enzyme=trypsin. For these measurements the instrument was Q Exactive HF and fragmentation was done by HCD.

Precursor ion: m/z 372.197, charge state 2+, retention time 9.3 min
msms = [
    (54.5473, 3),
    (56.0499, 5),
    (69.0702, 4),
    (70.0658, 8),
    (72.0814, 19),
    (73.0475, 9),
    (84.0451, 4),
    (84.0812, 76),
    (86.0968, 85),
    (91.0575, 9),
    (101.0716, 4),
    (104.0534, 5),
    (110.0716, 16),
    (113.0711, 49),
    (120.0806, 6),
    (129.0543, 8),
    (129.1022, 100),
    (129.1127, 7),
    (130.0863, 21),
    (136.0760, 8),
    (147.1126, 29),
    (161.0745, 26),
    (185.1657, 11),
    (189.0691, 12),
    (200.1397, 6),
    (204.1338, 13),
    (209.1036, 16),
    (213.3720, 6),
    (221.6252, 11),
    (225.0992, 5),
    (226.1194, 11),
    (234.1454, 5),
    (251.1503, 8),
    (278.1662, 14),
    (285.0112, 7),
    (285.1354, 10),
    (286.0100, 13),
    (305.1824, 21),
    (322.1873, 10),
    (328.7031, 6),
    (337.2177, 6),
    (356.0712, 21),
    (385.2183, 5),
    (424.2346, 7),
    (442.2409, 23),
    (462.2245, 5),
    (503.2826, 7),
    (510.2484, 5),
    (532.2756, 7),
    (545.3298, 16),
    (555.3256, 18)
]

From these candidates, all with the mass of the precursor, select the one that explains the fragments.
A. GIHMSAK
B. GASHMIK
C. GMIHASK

Option: C; peptide: GMIHASK. Matching the b and y ions to the spectrum gives 2 for A, 1 for B and 9 for C.

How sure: firm
Peaks accounted for: 147.11 [y1], 234.15 [y2], 305.18 [y3], 442.24 [y4], 221.63 [y4²⁺], 555.33 [y5], 278.17 [y5²⁺], 189.07 [b2], 510.25 [b5], 129.10 [y1-H2O], 130.09 [y1-NH3], 424.23 [y4-H2O], 161.07 [a2], 322.19 [IHA internal], 84.08 [immonium K-NH3], 86.10 [immonium L/I], 104.05 [immonium M], 110.07 [immonium H]